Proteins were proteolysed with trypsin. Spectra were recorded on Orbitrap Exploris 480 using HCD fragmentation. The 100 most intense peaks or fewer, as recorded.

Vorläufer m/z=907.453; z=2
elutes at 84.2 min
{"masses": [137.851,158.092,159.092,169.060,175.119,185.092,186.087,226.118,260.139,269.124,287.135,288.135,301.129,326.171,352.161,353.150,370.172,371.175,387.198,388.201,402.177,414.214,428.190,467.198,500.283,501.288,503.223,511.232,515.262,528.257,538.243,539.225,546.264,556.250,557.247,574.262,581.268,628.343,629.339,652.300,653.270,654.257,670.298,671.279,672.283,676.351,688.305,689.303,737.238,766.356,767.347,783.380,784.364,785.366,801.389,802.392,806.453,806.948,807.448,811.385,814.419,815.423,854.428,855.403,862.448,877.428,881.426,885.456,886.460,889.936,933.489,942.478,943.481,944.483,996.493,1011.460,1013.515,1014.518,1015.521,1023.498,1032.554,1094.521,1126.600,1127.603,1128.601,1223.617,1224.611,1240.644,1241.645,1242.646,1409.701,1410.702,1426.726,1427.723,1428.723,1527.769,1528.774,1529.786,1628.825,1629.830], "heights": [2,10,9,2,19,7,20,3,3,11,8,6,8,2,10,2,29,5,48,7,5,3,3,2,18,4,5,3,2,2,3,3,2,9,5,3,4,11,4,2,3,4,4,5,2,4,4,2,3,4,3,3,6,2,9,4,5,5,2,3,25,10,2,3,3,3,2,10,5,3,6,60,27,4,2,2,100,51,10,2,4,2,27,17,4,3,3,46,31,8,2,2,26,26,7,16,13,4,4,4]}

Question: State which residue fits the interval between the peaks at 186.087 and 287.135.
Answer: They sit 101.048 apart, and that matches threonine (T) (residue mass 101.048).

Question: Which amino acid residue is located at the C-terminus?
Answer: Arginine (R)

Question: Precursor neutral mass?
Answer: Take the m/z, subtract 1.00728, multiply what remains by 2, and you get 1812.891 Da.

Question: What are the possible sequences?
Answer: NATTWNIAGAWQLPDR (prob. 0.99)

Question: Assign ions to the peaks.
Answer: 1013.515: y9 | 942.478: y8 | 1014.518: y9 isotope | 387.198: y3 | 1240.644: y11 | 1241.645: y11 isotope | 370.172: b4-H2O | 1126.600: y10 | 943.481: y8 isotope | 1426.726: y12 | 1427.723: y12 isotope | 814.419: y6 | 186.087: b2 | 175.119: y1 | 500.283: y4 | 1127.603: y10 isotope | 1527.769: y13 | 1528.774: y13 isotope | 628.343: y5 | 269.124: b3-H2O | 158.092: a2 | 1015.521: y9 2nd isotope | 885.456: y7 | 815.423: y6 isotope | 556.250: b5-H2O | 801.389: b7 | 159.092: Imm-W | 1242.646: y11 2nd isotope | 301.129: internal WN | 287.135: b3 | 1428.723: y12 2nd isotope | 388.201: y3 isotope | 288.135: internal TW | 784.364: b7-NH3 | 671.279: b6-NH3 | 371.175: b4-H2O isotope | 886.460: y7 isotope | 402.177: internal TWN | 557.247: b5-H2O isotope | 503.223: internal TTWN | 1529.786: y13 2nd isotope | 1128.601: y10 2nd isotope | 1628.825: y14 | 802.392: b7 isotope | 944.483: y8 2nd isotope | 670.298: b6-H2O | 688.305: b6 | 501.288: y4 isotope | 1629.830: y14 isotope | 783.380: b7-H2O | 414.214: internal WNI | 574.262: b5 | 260.139: internal TW-CO | 1223.617: y11-NH3 | 855.403: b8-NH3 | 1224.611: y11-NH3 isotope | 689.303: b6 isotope | 1409.701: b13-H2O | 546.264: a5 | 1410.702: b13-H2O isotope | 996.493: y9-NH3 | 785.366: b7-NH3 isotope | 672.283: b6-NH3 isotope | 169.060: b2-NH3 | 515.262: internal TWNI | 326.171: internal LPD

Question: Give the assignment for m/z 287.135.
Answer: m/z 287.135 = b3; the first 3 residues (NAT), charge 1+.

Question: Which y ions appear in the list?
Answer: y1, y3, y4, y5, y6, y7, y8, y9, y10, y11, y12, y13 and y14.

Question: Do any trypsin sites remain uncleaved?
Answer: Zero missed sites.